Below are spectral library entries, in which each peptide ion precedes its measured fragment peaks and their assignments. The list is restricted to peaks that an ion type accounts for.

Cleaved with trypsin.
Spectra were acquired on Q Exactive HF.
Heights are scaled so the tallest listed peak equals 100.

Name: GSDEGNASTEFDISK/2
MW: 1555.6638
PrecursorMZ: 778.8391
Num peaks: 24
120.081 28 imm(F)
127.050 26 b2-H2O
129.102 100 y1-H2O
130.086 17 y1-NH3
145.062 10 b2
147.112 23 y1
172.070 11 int. GN
186.087 14 int. NA
201.122 15 int. IS
203.067 11 int. SD
234.144 43 y2
242.077 45 b3-H2O
245.076 23 int. DE
260.087 18 b3
283.105 12 int. EGN-H2O
301.114 14 int. EGN
347.227 20 y3
462.254 15 y4
609.318 22 y5
738.365 13 y6
839.408 17 y7
926.445 31 y8
997.482 19 y9
1168.542 20 y11
Est. probability: 0.99

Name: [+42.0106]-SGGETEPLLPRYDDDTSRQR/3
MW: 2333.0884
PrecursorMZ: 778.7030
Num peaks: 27
130.050 19 b1
136.076 42 imm(Y)
169.061 49 b2-H2O
175.119 38 y1
183.149 15 int. PL-CO
187.071 44 b2
211.145 22 int. PL
216.098 16 a3
226.082 17 b3-H2O
244.093 100 b3
303.178 17 y2
324.183 40 y5 2+
345.143 12 a4
355.127 22 b4-H2O
373.136 25 b4
381.697 16 y6 2+
439.212 12 y7 2+
456.174 21 b5-H2O
474.188 9 b5
647.364 12 y5
696.321 9 y11-NH3 2+
745.354 16 y6-NH3
762.383 14 y6
857.928 17 y14-NH3 2+
858.435 35 y14-NH3 2+ isotope
866.445 18 y14 2+
877.414 11 y7
Est. probability: 0.99

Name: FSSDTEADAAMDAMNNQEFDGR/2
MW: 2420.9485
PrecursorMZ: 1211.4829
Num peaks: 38
120.081 25 imm(F)
158.092 5 y1-NH3
175.119 11 y1
207.113 9 a2
213.087 7 int. TE-H2O
217.098 5 b2-H2O
231.096 10 int. TE
232.141 100 y2
235.108 10 b2
258.109 9 int. QE
272.087 5 int. SSD-H2O
290.098 5 int. SSD
302.135 8 int. TEA
328.114 8 int. DTE-H2O
346.128 5 int. DTE
347.169 14 y3
391.146 10 int. SSDT
417.162 8 int. DTEA
419.156 6 b4-H2O
437.166 8 b4
494.237 23 y4
623.280 13 y5
649.243 6 b6-H2O
720.277 4 b7-H2O
734.304 4 y6-NH3
751.343 10 y6
865.382 14 y7
962.393 6 y8-NH3
979.425 23 y8
1110.462 15 y9
1181.500 37 y10
1296.526 26 y11
1427.571 28 y12
1481.573 4 y13-NH3
1498.613 27 y13
1569.648 25 y14
1684.668 15 y15
1755.720 14 y16
Est. probability: 0.99